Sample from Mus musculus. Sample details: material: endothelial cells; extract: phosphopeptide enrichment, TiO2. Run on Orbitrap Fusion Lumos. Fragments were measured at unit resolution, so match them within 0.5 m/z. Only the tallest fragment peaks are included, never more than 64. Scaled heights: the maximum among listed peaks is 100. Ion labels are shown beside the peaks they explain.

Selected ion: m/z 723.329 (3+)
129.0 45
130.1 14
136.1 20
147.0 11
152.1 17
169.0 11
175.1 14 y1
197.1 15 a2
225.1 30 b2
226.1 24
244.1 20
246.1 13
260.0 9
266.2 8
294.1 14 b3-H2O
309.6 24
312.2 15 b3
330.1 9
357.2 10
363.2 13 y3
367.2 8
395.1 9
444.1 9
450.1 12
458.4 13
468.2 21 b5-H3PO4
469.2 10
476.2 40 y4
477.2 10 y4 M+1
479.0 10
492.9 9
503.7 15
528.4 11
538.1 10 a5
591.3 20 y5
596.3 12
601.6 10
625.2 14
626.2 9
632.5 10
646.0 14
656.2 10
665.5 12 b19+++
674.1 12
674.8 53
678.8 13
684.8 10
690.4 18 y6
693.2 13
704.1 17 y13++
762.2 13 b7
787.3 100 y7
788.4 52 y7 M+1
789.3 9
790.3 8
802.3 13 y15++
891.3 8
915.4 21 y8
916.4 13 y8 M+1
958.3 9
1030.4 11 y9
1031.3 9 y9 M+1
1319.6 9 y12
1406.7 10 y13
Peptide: HSSSS(+79.97)PVSGTMDKPVDLSTR
Match confidence: possible, 40%
Also possible: HSSS(+79.97)SPVSGTMDKPVDLSTR, possible, 40%; HSS(+79.97)SSPVSGTMDKPVDLSTR, unlikely, 10%
Same sequence; the site is what is uncertain.
Protein match: E3 SUMO-protein ligase RanBP2 (Ranbp2, Q9ERU9)